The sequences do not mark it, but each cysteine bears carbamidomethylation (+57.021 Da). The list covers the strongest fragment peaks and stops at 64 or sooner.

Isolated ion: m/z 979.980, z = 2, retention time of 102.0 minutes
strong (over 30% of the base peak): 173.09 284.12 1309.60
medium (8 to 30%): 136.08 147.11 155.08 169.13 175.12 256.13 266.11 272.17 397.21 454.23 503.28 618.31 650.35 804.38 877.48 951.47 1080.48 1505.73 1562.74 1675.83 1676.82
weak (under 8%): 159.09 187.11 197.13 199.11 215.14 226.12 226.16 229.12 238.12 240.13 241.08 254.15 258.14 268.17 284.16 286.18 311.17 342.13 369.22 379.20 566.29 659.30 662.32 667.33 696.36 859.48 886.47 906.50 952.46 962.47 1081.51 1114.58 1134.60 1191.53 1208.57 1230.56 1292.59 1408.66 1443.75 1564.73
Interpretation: (+26.02)-EQLGPVTQEFWDNLEK
Estimated probability: 0.85
Other possibilities: something unlisted - 0.15
Calculated monoisotopic mass: 1957.9422 Da
Share of listed intensity explained: 65%
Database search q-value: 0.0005
Ions assigned: 147.11 [y1], 503.28 [y4], 618.31 [y5], 804.38 [y6], 951.47 [y7], 1080.48 [y8], 1208.57 [y9], 1309.60 [y10], 1408.66 [y11], 1505.73 [y12], 1562.74 [y13], 1675.83 [y14], 284.12 [b2], 397.21 [b3], 454.23 [b4], 650.35 [b6], 258.14 [y2-H2O], 1191.53 [y9-NH3], 1292.59 [y10-NH3], 266.11 [b2-H2O], 379.20 [b3-H2O], 256.13 [a2], 369.22 [a3], 155.08 [int GP], 169.13 [int PV-CO], 197.13 [int PV], 254.15 [int GPV], 268.17 [int LGP], 159.09 [Imm-W], 1676.82 [y14 M+1]

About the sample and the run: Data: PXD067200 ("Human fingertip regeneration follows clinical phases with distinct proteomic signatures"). The sample is from Homo sapiens. Conditions of this sample: material: wound fluid; clinical group: fingertip amputation wound; treatment: silicone finger cap. Proteins were proteolysed with trypsin. Recorded on Q Exactive HF.